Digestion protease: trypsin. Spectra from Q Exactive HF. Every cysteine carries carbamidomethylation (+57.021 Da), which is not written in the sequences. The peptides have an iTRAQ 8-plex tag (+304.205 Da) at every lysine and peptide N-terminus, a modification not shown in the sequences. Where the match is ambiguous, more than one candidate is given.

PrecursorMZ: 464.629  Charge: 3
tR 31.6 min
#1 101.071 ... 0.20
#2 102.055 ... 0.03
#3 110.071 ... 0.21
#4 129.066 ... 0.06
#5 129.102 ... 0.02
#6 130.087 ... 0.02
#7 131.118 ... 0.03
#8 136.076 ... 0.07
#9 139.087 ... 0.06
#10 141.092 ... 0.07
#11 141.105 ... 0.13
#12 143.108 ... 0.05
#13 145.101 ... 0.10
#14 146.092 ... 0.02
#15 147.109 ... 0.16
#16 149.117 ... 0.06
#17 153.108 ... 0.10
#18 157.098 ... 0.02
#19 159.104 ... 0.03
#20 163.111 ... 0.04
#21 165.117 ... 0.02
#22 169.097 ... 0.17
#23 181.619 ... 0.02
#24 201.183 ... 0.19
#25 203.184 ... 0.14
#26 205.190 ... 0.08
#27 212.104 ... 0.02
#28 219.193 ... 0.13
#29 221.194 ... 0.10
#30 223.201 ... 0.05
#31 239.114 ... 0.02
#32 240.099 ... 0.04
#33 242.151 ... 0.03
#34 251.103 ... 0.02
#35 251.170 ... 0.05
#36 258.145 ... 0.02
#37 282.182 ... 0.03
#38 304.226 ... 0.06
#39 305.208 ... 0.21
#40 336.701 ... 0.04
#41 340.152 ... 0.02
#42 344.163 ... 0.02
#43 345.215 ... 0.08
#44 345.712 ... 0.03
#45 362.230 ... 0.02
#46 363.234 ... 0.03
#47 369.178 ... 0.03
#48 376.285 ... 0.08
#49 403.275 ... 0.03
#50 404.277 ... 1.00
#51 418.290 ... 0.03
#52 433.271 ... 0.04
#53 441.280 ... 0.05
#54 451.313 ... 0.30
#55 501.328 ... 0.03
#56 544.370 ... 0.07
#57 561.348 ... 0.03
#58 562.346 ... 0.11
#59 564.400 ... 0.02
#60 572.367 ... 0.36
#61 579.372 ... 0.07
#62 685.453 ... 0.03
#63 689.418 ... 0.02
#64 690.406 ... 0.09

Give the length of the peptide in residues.
7 residues in total.

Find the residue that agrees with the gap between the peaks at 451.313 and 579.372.
The separation is 128.059, consistent with glutamine (Q) at residue mass 128.059.

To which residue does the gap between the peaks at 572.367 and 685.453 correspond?
A gap of 113.086 fits leucine or isoleucine (L/I), residue mass 113.084.

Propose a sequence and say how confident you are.
VPAIQQK
Confidence in the match: very high, 99%

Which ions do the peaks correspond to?
451.313,y1
579.372,y2
404.277,b1
501.328,b2
572.367,b3
685.453,b4
562.346,y2-NH3
689.418,y3-H2O
690.406,y3-NH3
376.285,a1
544.370,a3
101.071,Imm-Q
305.208,cleaved tag

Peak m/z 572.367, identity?
Ion: b3. m/z: 572.367. Corresponds to the first 3 residues (VPA), charge 1+.

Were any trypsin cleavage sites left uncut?
No, none.